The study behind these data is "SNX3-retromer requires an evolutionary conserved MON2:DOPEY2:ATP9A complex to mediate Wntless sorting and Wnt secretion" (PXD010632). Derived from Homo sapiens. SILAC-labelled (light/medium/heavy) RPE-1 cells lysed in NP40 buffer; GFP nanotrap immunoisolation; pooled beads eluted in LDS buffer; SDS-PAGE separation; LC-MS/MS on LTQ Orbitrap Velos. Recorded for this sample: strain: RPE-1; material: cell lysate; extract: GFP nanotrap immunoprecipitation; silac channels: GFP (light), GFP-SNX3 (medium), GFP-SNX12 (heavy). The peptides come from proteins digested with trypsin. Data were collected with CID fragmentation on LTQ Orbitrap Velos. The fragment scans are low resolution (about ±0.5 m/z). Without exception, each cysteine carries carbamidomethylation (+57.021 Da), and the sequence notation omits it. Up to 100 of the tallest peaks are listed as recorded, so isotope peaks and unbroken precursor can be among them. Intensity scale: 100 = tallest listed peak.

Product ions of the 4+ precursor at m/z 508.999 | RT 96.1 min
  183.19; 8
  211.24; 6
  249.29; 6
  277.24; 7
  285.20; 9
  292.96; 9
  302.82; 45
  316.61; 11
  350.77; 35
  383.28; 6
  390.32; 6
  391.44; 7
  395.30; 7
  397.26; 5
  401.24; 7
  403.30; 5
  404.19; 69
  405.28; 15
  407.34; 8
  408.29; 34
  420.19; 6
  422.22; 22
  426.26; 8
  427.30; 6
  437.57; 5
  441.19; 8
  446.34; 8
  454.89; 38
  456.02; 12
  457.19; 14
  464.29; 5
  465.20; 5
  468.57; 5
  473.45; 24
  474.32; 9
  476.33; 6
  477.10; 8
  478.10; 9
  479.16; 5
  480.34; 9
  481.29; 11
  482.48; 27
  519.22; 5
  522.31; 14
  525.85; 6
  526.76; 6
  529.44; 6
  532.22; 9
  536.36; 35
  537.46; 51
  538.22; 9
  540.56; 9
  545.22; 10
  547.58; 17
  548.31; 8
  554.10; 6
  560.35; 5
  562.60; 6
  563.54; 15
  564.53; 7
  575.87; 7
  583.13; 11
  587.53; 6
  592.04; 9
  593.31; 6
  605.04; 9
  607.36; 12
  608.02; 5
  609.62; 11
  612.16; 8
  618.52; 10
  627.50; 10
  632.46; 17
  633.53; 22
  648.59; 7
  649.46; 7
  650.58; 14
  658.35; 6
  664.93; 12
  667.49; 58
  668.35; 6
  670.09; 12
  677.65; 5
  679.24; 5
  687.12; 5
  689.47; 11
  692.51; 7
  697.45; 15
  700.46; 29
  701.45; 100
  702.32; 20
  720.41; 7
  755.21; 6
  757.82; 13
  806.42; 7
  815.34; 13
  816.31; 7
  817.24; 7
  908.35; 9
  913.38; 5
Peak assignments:
y3	408.29
y4	537.46
y5	700.46
y5++	350.77
y6	815.34
y8++	563.54
y10++	701.45
y11++	757.82
y12++	806.42
b2	285.20
b3	422.22
b5	632.46
b7	908.35
b7++	454.89
b8++	536.36
b10++	667.49
b3-H2O	404.19
b3-H2O iso1	405.28
y6 iso1	816.31
Assignment: HFHPLFEYFDYESR(+10.01)K(+8.01)
Chance of being right: 0.99
Modifications: a heavy SILAC label on R14 and a heavy SILAC label on K15; Theoretical neutral mass: 2031.9598 Da; Intensity explained: 44%; Organism: Homo sapiens; Order taken from the database: H1-F2, F6-E7, S13-K15